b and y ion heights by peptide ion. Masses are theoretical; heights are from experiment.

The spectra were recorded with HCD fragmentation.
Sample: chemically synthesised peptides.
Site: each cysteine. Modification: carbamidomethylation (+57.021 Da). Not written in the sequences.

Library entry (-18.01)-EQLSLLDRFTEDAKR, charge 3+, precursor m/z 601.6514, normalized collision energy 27
175.1190(30) (y1) | 187.6292(20) (y3++) |
240.0979(250) (b2) | 245.1426(10) (y4++) |
353.1819(170) (b3) | 360.1878(20) (y6++) |
374.2510(60) (y3) | 440.2140(140) (b4) |
489.2780(40) (y4) | 511.7725(80) (y8++) |
553.2980(30) (b5) | 569.2860(290) (y9++) |
593.3168(20) (b10++) | 618.3206(60) (y5) |
625.8280(699) (y10++) | 666.3821(10) (b6) |
682.3701(470) (y11++) | 719.3682(40) (y6) |
725.8860(999) (y12++) | 782.4281(280) (y13++) |
866.4366(10) (y7) | 937.5101(20) (b8) |
1084.5786(10) (b9)

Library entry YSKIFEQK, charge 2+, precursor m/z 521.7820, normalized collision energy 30
147.1128(350) (y1) | 251.1026(250) (b2) |
275.1714(390) (y2) | 379.1976(180) (b3) |
396.7343(659) (y6++) | 404.2140(150) (y3) |
440.2504(739) (y7++) | 492.2816(330) (b4) |
551.2824(779) (y4) | 639.3501(90) (b5) |
664.3665(999) (y5) | 768.3926(180) (b6) |
792.4614(599) (y6) | 879.4935(569) (y7) |
896.4512(80) (b7)

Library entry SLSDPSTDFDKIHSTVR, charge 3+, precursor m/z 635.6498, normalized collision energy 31
175.1190(150) (y1) | 201.1234(370) (b2) |
274.1874(10) (y2) | 288.1554(40) (b3) |
300.1666(30) (y5++) | 403.1823(40) (b4) |
420.7561(30) (y7++) | 462.2671(120) (y4) |
478.2696(10) (y8++) | 551.8038(60) (y9++) |
599.3260(210) (y5) | 609.3173(50) (y10++) |
659.8411(110) (y11++) | 703.3572(170) (y12++) |
712.4100(100) (y6) | 722.3412(20) (b13++) |
751.8835(999) (y13++) | 809.3970(70) (y14++) |
840.5050(100) (y7) | 852.9130(280) (y15++) |
955.5320(60) (y8) | 1102.6003(60) (y9) |
1217.6273(50) (y10) | 1318.6750(20) (y11) |
1405.7070(30) (y12)

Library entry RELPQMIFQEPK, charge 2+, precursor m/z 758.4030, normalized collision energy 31
147.1128(90) (y1) | 244.1656(999) (y2) |
286.1510(30) (b2) | 373.2082(50) (y3) |
378.1971(50) (b6++) | 399.2350(80) (b3) |
434.7391(60) (b7++) | 501.2667(40) (y4) |
508.2733(40) (b8++) | 624.3464(110) (b5) |
636.8239(30) (b10++) | 648.3351(110) (y5) |
755.3868(190) (b6) | 761.4192(30) (y6) |
868.4709(320) (b7) | 892.4597(20) (y7) |
1015.5394(170) (b8) | 1117.5710(40) (y9) |
1143.5979(180) (b9) | 1230.6552(10) (y10) |
1272.6405(689) (b10)

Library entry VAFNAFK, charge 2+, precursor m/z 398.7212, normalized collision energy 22
147.1128(30) (y1) | 171.1128(460) (b2) |
294.1812(60) (y2) | 313.6685(40) (y5++) |
349.1870(20) (y6++) | 365.2183(40) (y3) |
479.2613(100) (y4) | 626.3297(999) (y5) |
697.3668(679) (y6)

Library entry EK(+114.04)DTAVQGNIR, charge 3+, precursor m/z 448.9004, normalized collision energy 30
175.1190(150) (y1) | 288.2030(80) (y2) |
343.7008(20) (y6++) | 372.1878(60) (b2) |
402.2459(40) (y3) | 459.2674(719) (y4) |
487.2147(40) (b3) | 587.3260(999) (y5) |
659.2995(330) (b5) | 686.3944(100) (y6) |
758.3679(60) (b6)

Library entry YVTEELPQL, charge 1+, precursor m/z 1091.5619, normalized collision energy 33
260.1605(150) (y2) | 263.1390(190) (b2) |
357.2133(999) (y3) | 364.1867(130) (b3) |
470.2973(120) (y4) | 493.2293(120) (b4) |
622.2719(170) (b5)